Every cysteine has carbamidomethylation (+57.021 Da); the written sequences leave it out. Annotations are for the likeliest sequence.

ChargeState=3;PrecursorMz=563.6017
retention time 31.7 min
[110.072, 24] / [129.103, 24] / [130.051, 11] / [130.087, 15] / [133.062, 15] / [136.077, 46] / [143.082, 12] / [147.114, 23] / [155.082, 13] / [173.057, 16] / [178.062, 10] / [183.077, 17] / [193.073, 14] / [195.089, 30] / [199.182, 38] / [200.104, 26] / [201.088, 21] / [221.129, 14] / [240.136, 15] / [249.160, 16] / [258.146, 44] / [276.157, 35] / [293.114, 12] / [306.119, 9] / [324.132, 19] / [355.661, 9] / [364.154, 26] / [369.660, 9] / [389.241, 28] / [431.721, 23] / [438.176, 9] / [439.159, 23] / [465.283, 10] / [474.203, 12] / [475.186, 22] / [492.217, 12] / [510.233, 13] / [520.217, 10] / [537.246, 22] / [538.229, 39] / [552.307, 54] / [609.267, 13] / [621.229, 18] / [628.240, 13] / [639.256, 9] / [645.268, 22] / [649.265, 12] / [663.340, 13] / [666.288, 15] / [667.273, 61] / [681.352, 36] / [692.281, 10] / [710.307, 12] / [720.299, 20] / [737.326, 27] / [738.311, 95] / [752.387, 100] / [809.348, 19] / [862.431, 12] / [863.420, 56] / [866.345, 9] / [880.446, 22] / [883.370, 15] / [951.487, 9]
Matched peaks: {"y1": 147.114, "y2": 276.157, "y3": 389.241, "y4": 552.307, "y5": 681.352, "y6": 752.387, "y7": 880.446, "y8": 951.487, "b2": 195.089, "b3": 324.132, "b4": 439.159, "b5": 538.229, "b6": 667.273, "b7": 738.311, "b7++": 369.660, "b8": 809.348, "y1-H2O": 129.103, "y1-NH3": 130.087, "y2-H2O": 258.146, "y5-H2O": 663.340, "y7-H2O": 862.431, "y7-NH3": 863.420, "y7-H2O++": 431.721, "b3-H2O": 306.119, "b5-H2O": 520.217, "b6-H2O": 649.265, "b7-H2O": 720.299, "a5": 510.233, "int(AA)": 143.082, "int(EA-H2O)": 183.077, "int(AQ)": 200.104, "int(EA)": 201.088, "int(EY)": 293.114, "int(AEY)": 364.154, "immonium H": 110.072, "immonium Y": 136.077}
Rank 1: GHEN[Deamidated]VEAAQAEYIEK [0.99]
PTMs: deamidation on N4; Molecular formula: C72H109N19O28; Precursor mass error: +8.5 ppm; Protein: Propionyl-CoA carboxylase beta chain, mitochondrial (PCCB, P05166); Species: Homo sapiens

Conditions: The material is from Homo sapiens. Enzymatic digestion was performed using trypsin. The technique used to fragment the peptides was HCD.